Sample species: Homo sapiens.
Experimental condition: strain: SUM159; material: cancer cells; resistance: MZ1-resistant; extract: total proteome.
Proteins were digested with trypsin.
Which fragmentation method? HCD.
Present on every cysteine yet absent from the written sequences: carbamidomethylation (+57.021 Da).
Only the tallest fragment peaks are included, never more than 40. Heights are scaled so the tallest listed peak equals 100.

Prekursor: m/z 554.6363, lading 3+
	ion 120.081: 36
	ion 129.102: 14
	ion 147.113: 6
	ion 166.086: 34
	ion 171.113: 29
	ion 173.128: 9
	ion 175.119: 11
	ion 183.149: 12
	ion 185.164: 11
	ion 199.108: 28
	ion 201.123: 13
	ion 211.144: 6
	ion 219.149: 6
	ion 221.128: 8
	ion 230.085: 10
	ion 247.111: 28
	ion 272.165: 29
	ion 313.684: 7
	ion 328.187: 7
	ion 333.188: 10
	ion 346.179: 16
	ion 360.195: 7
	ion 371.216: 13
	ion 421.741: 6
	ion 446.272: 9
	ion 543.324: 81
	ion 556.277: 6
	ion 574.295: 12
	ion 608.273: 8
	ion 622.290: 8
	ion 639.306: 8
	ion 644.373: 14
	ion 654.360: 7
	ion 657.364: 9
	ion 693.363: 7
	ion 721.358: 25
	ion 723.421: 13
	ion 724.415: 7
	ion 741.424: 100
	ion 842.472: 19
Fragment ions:
ion	m/z
y_1 +R	175.12
y_3 +GT	333.19
y_4 +L	446.27
y_5 +P	543.32
y_5++	272.17
y_6 +T	644.37
y_7 +P	741.42
y_7++	371.22
y_8 +T	842.47
y_8++	421.74
b_2 +VM[Oxidation]	247.11
b_3 +V	346.18
b_5 +LD	574.30
b_6 +F	721.36
y_6-H2O++	313.68
y_7-H2O	723.42
b_5-H2O	556.28
b_6-CH4SO	657.36
a_6	693.36
internal-LG	171.11
internal-VT-CO	173.13
internal-PL-CO	183.15
internal-TP	199.11
internal-VT	201.12
internal-PL	211.14
internal-VLD	328.19
internal-M[Oxidation]VL	360.20
imm F	120.08
Candidate: VM[Oxidation]VLDFVTPTPLGTR
Confidence: very high, 99%
Theoretical neutral mass: 1660.8858 Da
Precursor error: +0.7 ppm
Bond coverage: 11 of 14
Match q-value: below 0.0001
Protein match: Thioredoxin reductase 1, cytoplasmic (TXNRD1, Q16881)
Protein's organism: Homo sapiens